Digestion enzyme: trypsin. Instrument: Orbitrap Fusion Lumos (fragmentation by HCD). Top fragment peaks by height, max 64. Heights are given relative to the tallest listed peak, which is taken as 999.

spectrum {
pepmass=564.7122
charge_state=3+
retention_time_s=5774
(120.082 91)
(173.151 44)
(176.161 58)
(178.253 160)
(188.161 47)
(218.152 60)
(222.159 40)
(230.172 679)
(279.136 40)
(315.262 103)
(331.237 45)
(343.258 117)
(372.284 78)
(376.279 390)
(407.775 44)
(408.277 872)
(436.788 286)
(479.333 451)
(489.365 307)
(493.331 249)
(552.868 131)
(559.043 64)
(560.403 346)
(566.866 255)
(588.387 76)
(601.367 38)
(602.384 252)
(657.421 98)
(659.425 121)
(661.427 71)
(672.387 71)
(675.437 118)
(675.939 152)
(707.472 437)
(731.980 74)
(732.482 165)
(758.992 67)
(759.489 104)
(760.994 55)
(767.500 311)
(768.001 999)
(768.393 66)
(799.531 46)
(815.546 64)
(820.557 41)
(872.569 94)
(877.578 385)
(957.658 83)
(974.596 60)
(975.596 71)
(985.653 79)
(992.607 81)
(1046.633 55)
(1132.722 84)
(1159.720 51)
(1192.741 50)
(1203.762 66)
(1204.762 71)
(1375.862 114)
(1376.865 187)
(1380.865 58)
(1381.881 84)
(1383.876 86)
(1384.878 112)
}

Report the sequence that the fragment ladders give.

Neutral mass 1691.115 Da (precursor m/z 564.7122, 3+).

The y series is read from the C-terminus and starts from water plus a proton (19.018):
y1 376.279: +357.261 = K(+229.16)
y2 489.365: +113.086 = L/I
y3 560.403: +71.038 = A
y4 707.472: +147.069 = F
y5 820.557: +113.085 = L/I
y6 877.578: +57.021 = G
y7 992.607: +115.029 = D
From the end of the y ladder to the whole peptide (MH+): 699.52 = a mass that would fit K(+229.16) + L/I, after taking off the terminal +229.16

b series read N-terminus first; origin at a proton (1.007):
b1 343.258: +342.251 = L/I with the terminal +229.16
b3 815.546: +472.288 = a mass that would fit D + K(+229.16)
b4 872.569: +57.023 = G
b5 985.653: +113.084 = L/I
b6 1132.722: +147.069 = F
b7 1203.762: +71.040 = A
Taking water and the last b ion from MH+ leaves 470.35 = a mass that would fit K(+229.16) + L/I

From b 343.258, y 992.607 and the neutral mass: 357.26 = K(+229.16)

matched_peptide = [+229.1629]-IK[+229.1629]DGIFALK[+229.1629]; calculated_mass = 1691.095 Da. The steps do not tell L from I, so the letters chosen there are not shown by the ladders.

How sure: high
Marked peaks:
imm. F	120.082
intact tag	230.172
a1	315.262
b1	343.258
y1	376.279
b3²⁺	408.277
b4²⁺	436.788
y2	489.365
b5²⁺	493.331
y3	560.403
b6²⁺	566.866
b7²⁺	602.384
y8²⁺	675.437
y8²⁺ iso1	675.939
y4	707.472
b3	815.546
y5	820.557
b4	872.569
y6	877.578
a5	957.658
y7-H2O	974.596
y7-H2O iso1	975.596
b5	985.653
y7	992.607
b6	1132.722
b7	1203.762
b7 iso1	1204.762